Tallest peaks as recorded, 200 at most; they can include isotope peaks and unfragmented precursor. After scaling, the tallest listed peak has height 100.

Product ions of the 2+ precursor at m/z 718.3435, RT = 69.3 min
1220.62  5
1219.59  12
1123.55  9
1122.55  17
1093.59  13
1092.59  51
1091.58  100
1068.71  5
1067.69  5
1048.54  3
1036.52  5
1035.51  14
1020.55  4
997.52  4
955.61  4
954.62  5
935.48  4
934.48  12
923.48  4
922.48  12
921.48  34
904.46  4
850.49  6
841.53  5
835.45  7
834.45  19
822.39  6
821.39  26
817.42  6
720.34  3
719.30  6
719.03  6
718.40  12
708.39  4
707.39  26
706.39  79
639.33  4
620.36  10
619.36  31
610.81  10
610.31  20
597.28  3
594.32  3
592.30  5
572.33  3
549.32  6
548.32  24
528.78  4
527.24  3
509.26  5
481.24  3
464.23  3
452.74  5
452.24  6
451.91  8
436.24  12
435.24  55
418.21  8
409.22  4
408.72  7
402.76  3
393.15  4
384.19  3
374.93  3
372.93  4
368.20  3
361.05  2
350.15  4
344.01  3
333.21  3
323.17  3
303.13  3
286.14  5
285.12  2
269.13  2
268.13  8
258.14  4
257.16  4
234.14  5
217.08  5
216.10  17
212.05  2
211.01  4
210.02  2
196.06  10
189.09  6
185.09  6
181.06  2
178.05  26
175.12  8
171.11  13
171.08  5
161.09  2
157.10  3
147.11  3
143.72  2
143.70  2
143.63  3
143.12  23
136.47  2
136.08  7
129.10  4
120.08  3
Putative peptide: TDPSTLTEEEVSK
Probability: 0.99
Mods: none; Monoisotopic mass: 1434.6726 Da; Precursor error: -0.1 ppm; Share of listed intensity explained: 16%; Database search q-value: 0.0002; Measured neutral mass: 1434.672 Da
Explained peaks: 129.10 y1-18 | 147.11 y1 | 189.09 a2 | 217.08 b2 | 234.14 y2 | 286.14 a3 | 333.21 y3 | 509.26 y9-18^2+ | 597.28 b6-18 | 610.31 y11^2+ | 720.34 y6 | 821.39 y7 | 822.39 y7 iso1 | 934.48 y8 | 935.48 y8 iso1 | 1035.51 y9 | 1122.55 y10 | 1123.55 y10 iso1 | 1219.59 y11

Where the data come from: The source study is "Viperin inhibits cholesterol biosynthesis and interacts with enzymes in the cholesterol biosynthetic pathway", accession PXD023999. Sampled organism(s): Homo sapiens. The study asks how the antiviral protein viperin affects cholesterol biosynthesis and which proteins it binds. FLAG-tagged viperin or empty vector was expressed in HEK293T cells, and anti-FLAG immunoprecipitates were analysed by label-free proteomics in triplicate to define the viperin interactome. Enzymatic digestion was performed using trypsin. Instrument: Orbitrap Fusion; fragmentation: HCD.